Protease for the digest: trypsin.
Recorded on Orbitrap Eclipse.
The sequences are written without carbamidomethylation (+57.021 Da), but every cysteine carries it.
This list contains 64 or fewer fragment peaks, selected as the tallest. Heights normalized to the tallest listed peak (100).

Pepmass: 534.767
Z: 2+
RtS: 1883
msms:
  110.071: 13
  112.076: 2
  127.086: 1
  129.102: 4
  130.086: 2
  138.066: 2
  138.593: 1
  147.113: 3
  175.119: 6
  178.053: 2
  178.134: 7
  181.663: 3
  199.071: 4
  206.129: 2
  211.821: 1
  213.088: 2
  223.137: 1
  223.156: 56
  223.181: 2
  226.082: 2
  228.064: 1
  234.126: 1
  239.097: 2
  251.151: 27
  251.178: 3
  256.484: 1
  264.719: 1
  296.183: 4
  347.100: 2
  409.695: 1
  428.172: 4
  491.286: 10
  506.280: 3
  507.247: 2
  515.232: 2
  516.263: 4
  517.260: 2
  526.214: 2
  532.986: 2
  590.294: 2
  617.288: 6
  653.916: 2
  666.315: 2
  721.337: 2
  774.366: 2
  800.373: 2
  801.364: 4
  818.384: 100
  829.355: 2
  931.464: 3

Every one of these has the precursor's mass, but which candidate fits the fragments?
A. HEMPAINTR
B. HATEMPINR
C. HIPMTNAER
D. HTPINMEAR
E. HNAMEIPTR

The answer is C. How many b and y ions does each candidate match? 2 for A, 2 for B, 7 for C, 2 for D and 2 for E.

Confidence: firm, 99%
Annotation:
H immonium: 110.071
y1: 175.119
a2: 223.156
b2: 251.151
y7^2: 409.695
PMTNA internal: 515.232
y5: 590.294
y6: 721.337
y7-H2O: 800.373
y7-NH3: 801.364
y7: 818.384
y8: 931.464